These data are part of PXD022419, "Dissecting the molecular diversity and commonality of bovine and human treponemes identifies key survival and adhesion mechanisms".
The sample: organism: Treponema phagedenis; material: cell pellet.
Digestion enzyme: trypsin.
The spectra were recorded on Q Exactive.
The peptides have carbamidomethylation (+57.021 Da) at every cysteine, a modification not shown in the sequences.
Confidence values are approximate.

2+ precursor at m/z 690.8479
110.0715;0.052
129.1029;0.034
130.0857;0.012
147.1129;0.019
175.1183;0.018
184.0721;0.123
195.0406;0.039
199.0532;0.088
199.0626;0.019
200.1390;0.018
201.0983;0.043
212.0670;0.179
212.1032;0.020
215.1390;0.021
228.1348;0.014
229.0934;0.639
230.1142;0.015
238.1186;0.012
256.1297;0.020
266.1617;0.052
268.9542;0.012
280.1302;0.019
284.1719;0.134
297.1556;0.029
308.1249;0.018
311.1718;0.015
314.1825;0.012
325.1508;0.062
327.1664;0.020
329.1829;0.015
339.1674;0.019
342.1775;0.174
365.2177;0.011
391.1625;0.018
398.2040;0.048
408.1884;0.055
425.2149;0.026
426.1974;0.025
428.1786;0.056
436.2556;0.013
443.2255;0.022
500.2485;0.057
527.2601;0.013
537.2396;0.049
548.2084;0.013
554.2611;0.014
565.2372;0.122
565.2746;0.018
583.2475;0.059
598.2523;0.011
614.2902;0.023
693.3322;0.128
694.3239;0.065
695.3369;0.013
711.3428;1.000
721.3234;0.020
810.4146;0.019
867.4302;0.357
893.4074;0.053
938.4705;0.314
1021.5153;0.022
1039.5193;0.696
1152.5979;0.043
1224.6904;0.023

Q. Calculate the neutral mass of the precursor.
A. 1379.681 Da, i.e. (m/z − 1.00728) × 2.

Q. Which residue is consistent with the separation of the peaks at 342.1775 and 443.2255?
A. With a residue mass of 101.0477, threonine (T) matches the gap of 101.0480.

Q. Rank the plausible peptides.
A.
- NNITAGVPNSEHK: 99%

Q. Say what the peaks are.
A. imm H 110.0715 | y1-H2O 129.1029 | y1-NH3 130.0857 | y1 147.1129 | internal NI-CO 200.1390 | a2 201.0983 | b2-NH3 212.0670 | internal PN 212.1032 | internal IT 215.1390 | internal NI 228.1348 | b2 229.0934 | internal TAG 230.1142 | y2-H2O 266.1617 | y2 284.1719 | internal VPN 311.1718 | a3 314.1825 | b3-NH3 325.1508 | internal NIT 329.1829 | b3 342.1775 | internal VPNS 398.2040 | b4-H2O 425.2149 | b4-NH3 426.1974 | internal PNSE 428.1786 | b4 443.2255 | y4 500.2485 | b6-NH3 554.2611 | internal PNSEH 565.2372 | y5 614.2902 | y6-H2O 693.3322 | y6 711.3428 | y7 810.4146 | y8 867.4302 | y9 938.4705 | y10-H2O 1021.5153 | y10 1039.5193 | y11 1152.5979

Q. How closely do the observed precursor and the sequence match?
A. Error in ppm: +1.4 (calculated m/z 690.8469).